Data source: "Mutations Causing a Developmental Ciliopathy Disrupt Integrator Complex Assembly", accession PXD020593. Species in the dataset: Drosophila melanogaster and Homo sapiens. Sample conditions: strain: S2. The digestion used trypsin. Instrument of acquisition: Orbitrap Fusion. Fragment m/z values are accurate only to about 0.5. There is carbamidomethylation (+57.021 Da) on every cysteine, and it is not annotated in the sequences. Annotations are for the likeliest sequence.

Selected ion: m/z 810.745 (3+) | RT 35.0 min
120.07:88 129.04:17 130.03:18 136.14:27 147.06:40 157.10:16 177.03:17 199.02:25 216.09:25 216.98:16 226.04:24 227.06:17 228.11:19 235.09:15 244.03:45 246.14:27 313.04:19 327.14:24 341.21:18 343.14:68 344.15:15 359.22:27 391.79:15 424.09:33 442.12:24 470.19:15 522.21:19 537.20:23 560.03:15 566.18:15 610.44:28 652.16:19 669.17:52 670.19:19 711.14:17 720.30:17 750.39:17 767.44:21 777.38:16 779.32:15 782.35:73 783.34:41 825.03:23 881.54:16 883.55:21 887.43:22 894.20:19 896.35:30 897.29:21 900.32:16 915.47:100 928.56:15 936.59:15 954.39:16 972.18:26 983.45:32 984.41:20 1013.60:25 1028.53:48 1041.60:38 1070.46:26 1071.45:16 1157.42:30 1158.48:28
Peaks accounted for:
| m/z | ion |
|---|---|
| 120.07 | imm(F) |
| 129.04 | y1-H2O |
| 130.03 | y1-NH3 |
| 136.14 | imm(Y) |
| 147.06 | y1 |
| 216.09 | a2 |
| 226.04 | b2-H2O |
| 228.11 | y2-H2O |
| 244.03 | b2 |
| 246.14 | y2 |
| 341.21 | y3-H2O |
| 343.14 | b3 or y5(2+) |
| 359.22 | y3 |
| 391.79 | y6(2+) or b7(2+) |
| 424.09 | b4-H2O |
| 442.12 | b4 |
| 522.21 | y4 |
| 669.17 | b6 |
| 670.19 | b6 13C |
| 782.35 | y6 or b7 |
| 825.03 | y15(2+) or b16(2+) |
| 881.54 | y16(2+) |
| 896.35 | y7 |
| 897.29 | y7 13C |
| 983.45 | y8 |
| 984.41 | y8 13C |
| 1070.46 | y9 |
| 1071.45 | y9 13C |
| 1157.42 | y10 |
Leading candidate: NEVVNLLESAGFSSSNPYYIVK - very strong, 99%
Formula: C110H168N26O36; Calculated mass: 2429.2115 Da; Explained intensity: 52%; Backbone bonds with an ion: 11 of 21